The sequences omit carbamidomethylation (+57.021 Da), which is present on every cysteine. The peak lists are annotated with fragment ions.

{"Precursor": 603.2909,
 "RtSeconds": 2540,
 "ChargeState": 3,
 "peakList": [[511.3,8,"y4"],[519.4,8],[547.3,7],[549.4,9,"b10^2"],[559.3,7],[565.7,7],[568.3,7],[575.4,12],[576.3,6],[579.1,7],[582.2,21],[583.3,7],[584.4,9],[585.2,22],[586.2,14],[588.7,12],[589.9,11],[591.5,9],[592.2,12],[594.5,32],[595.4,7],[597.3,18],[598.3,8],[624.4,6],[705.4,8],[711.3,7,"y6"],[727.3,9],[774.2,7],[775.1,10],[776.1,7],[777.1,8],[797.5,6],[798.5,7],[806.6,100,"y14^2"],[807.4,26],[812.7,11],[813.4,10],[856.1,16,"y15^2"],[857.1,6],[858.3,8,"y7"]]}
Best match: PVSMVHLADM[Oxidation]LSFCGK
Est. probability: 75%
Other contenders: PVSM[Oxidation]VHLADMLSFCGK (15%)
The site of the modification is ambiguous.
Neutral mass: 1806.851 Da

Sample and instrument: The sample: run type: standard; material: synthetic tryptic peptide pool. These are CID spectra acquired on Orbitrap Fusion ETD. Fragment m/z values are accurate only to about 0.5. Source: synthetic peptides.